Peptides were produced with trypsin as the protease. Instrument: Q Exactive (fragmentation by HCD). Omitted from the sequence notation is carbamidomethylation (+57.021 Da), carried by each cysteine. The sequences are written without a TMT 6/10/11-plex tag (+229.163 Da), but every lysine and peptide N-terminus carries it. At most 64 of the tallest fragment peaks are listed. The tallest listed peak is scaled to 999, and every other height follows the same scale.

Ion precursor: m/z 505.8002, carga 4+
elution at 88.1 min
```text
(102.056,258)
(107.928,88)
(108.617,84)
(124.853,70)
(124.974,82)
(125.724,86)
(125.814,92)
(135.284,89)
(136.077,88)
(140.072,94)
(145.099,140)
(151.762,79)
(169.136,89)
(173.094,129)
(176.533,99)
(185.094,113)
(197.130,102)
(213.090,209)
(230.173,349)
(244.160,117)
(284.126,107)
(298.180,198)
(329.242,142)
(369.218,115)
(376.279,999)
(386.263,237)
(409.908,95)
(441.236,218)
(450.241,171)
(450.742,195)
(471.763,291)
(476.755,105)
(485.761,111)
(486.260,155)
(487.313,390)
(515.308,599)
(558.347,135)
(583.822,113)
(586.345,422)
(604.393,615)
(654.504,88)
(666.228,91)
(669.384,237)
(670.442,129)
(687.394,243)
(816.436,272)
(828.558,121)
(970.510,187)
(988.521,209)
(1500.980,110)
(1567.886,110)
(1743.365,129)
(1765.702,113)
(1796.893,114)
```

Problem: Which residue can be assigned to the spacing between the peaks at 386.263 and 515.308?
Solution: It works out to 129.045, which fits glutamate (E) (residue mass 129.043).

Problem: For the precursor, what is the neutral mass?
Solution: (m/z − 1.00728) × 4 = 2019.172 Da.

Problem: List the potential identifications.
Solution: VGEATETALTTLVEK [0.99]

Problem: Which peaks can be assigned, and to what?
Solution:
imm E	102.056
internal-AT-CO	145.099
internal-AT	173.094
tag ion	230.173
y2-H2O 2+	244.160
b1	329.242
y1	376.279
b2	386.263
a3	487.313
b3	515.308
a4	558.347
b4	586.345
y3	604.393
b5-H2O	669.384
b5	687.394
b6	816.436
b8-H2O	970.510
b8	988.521

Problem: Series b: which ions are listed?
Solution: b1, b2, b3, b4, b5, b6 and b8.

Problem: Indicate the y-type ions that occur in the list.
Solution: y1 and y3.

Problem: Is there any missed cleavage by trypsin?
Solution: Count: 0.